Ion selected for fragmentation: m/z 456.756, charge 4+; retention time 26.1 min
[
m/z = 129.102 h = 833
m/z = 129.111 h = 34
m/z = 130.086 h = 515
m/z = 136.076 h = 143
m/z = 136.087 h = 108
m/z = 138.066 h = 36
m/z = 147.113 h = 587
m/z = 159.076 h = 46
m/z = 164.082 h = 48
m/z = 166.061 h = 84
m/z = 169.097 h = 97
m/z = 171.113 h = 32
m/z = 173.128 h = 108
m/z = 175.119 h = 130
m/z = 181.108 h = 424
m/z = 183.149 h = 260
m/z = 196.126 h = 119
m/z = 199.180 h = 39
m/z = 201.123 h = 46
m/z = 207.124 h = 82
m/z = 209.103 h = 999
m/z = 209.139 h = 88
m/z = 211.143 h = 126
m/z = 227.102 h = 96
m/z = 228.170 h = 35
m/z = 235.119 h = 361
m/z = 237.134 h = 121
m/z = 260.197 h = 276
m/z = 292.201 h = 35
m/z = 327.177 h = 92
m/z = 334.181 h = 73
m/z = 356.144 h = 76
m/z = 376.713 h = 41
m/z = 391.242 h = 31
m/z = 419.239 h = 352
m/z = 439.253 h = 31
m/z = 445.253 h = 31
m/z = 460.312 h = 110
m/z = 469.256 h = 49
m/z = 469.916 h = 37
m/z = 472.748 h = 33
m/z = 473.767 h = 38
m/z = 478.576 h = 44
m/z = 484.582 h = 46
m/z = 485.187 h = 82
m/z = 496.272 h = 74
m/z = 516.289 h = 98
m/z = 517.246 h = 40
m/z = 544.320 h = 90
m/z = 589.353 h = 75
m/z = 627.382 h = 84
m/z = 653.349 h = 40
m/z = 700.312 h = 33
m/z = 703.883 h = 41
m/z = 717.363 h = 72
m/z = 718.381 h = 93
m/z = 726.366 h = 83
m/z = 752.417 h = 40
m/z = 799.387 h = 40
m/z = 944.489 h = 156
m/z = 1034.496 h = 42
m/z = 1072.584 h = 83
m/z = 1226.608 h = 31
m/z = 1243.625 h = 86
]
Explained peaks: y1 +K at 147.113; y2 +L at 260.197; y4 +SI at 460.312; y5 +E at 589.353; y8 +PEE at 944.489; y8^2 at 472.748; y9 +K at 1072.584; y12^3 +PHV at 469.256; b2 +HA at 209.103; b4 +PI at 419.239; b5 +P at 516.289; b6 +H at 653.349; b6^2 at 327.177; b7 +V at 752.417; b7^2 at 376.713; b13^2 at 726.366; b13^3 at 484.582; y1-H2O at 129.102; y1-NH3 at 130.086; b13-H2O^2 at 717.363; a2 at 181.108; a4 at 391.242; int. AP at 169.097; int. SI-CO at 173.128; int. PI-CO at 183.149; int. SI at 201.123; int. PH-CO at 207.124; int. HV-CO at 209.139; int. PI at 211.143; int. PE at 227.102; int. VK at 228.170; int. PH at 235.119; int. HV at 237.134; int. PEE at 356.144; int. PIPH at 445.253; int. PEEE at 485.187; int. PIPHV at 544.320
Assignment: HAPIPHVKPEEESILK (secure)
PTMs: none; Formula: C83H134N22O24; Calculated mass: 1822.9941 Da; Share of listed intensity explained: 80%; Backbone bonds with an ion: 11 of 15; Neutral mass: 1822.995 Da

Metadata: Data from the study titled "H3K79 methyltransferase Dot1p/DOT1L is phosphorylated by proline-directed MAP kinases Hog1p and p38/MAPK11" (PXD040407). organism=Saccharomyces cerevisiae. Proteolysis was carried out with trypsin. The peptides were measured on Q Exactive HF.